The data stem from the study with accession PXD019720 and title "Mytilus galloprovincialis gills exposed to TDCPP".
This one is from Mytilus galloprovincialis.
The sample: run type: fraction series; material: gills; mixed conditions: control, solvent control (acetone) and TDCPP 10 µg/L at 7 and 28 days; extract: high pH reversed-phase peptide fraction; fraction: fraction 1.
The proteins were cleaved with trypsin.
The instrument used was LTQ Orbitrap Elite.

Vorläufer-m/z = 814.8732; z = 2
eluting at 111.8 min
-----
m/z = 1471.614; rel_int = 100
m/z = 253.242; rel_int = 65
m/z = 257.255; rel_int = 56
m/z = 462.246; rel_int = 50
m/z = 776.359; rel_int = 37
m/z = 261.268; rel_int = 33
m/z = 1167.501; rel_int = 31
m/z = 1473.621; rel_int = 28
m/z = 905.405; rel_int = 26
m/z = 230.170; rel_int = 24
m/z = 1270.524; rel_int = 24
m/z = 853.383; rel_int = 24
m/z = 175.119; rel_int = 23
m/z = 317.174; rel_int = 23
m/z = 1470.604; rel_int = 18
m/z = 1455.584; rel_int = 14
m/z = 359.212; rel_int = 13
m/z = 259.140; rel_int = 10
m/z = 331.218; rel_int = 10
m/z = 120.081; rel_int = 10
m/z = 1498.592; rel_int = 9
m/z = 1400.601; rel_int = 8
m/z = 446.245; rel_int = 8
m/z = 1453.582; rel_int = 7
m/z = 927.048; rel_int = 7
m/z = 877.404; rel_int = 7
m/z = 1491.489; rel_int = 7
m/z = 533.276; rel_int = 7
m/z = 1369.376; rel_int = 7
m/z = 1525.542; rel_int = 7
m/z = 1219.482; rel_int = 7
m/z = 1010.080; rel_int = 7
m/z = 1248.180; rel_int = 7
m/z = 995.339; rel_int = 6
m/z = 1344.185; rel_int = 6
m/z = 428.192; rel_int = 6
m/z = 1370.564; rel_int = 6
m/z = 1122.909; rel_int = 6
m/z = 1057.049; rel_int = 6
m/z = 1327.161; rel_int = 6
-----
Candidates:
1. (tmt)-ESSQDEFDWTR - 99%
Molecular formula: C67[13C]4H102N17[15N]O26
Calculated monoisotopic mass: 1627.7317 Da
Error: +0.1 ppm
Share of listed intensity explained: 40%
Cleavages seen: 7 of 10
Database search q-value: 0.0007
Residues the ladder does not order: Q4-D5, F7-D8, W9-T10
Peak identities:
462.246: y3
776.359: b5
1167.501: b8
905.405: b6
230.170: tag ion
1270.524: y10
853.383: y6
175.119: y1
359.212: b1
259.140: y2-NH3
331.218: a1
120.081: imm. F
446.245: b2
877.404: a6
533.276: b3